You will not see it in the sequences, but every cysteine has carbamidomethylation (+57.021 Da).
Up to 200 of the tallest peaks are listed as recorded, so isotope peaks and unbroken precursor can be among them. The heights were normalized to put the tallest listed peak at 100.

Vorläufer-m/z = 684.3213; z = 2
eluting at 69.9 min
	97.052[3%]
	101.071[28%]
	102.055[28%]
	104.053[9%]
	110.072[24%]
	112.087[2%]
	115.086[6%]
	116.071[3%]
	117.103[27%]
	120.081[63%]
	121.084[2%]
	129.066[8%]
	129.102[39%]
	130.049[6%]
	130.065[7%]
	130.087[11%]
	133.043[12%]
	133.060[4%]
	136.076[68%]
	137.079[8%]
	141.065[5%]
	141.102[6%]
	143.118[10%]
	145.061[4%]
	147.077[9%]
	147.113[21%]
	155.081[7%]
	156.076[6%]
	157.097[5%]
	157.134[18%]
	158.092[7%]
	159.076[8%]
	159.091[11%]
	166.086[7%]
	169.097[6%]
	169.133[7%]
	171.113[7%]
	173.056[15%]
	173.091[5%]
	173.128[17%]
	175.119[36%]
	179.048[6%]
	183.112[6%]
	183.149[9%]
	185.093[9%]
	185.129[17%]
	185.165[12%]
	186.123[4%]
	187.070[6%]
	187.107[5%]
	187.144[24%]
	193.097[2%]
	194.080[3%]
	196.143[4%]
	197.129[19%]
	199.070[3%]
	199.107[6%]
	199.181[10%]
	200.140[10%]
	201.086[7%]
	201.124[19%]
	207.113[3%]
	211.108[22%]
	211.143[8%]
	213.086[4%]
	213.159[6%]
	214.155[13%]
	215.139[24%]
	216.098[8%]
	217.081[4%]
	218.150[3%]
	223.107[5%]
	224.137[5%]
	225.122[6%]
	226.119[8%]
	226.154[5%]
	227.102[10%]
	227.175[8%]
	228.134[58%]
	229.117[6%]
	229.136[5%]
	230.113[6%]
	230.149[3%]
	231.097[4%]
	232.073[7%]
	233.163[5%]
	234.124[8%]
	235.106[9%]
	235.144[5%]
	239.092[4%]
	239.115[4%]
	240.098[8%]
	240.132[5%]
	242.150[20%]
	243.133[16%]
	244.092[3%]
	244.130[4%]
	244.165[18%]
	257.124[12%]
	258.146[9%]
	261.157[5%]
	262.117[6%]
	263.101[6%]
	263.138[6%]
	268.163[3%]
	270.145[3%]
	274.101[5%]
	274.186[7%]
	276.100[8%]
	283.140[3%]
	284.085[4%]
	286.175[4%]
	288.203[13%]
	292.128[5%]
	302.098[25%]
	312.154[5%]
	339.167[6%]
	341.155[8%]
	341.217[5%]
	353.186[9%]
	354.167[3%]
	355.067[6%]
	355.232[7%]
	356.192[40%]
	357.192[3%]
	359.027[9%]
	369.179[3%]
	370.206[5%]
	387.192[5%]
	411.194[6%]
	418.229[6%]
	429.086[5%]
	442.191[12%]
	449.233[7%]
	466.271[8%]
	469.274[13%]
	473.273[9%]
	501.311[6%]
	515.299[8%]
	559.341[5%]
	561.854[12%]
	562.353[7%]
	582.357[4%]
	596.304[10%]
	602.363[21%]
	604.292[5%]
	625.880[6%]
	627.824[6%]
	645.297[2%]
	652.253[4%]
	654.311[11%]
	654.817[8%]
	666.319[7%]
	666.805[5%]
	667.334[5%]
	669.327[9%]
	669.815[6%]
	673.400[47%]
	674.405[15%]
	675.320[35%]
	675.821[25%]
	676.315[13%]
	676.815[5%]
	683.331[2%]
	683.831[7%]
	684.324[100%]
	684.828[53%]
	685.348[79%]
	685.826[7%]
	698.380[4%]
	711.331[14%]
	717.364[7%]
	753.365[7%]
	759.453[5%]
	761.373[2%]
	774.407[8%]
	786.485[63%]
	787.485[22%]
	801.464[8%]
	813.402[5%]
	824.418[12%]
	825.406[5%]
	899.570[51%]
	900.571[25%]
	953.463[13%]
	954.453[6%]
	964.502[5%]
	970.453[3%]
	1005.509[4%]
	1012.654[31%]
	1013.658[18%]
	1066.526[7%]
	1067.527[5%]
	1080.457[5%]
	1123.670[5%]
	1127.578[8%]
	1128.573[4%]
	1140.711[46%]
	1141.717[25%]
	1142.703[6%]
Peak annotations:
- E immonium, 102.055
- F immonium, 120.081
- F immonium isotope, 121.084
- y(1)-H2O, 129.102
- y(1)-NH3, 130.087
- a(2), 145.061
- y(1), 147.113
- b(2), 173.056
- y(2)-H2O, 230.149
- a(3), 274.101
- b(3)-H2O, 284.085
- b(3), 302.098
- y(4), 449.233
- y(5), 596.304
- precursor-H2O^2+, 675.320
- precursor-H2O^2+ isotope, 675.821
- precursor^2+, 684.324
- precursor^2+ isotope, 684.828
- y(6), 711.331
- y(7), 824.418
- y(8), 953.463
Proposed peptide: DGELEIDFSNTK (prob. 0.90)
PTMs: none
Elemental formula: C58H90N14O24
Calculated monoisotopic mass: 1366.6252 Da
Error: +2.1 ppm
Explained intensity: 21%
Backbone bonds with an ion: 8 of 11
Measured neutral mass: 1366.628 Da

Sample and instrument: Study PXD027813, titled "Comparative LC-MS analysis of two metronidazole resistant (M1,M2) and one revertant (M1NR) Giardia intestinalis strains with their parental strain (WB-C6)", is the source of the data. The sample analysed here came from Giardia lamblia ATCC 50803. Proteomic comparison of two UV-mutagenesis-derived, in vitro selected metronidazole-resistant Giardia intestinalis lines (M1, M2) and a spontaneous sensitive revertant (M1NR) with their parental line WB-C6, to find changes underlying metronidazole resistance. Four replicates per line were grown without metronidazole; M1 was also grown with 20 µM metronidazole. Experimental condition: material: trophozoite cells; medium: TYI-S-33; strain: WB-C6; genotype: parental, metronidazole sensitive. Proteins were subjected to digestion with trypsin. Instrument: Q Exactive Plus; fragmentation: HCD.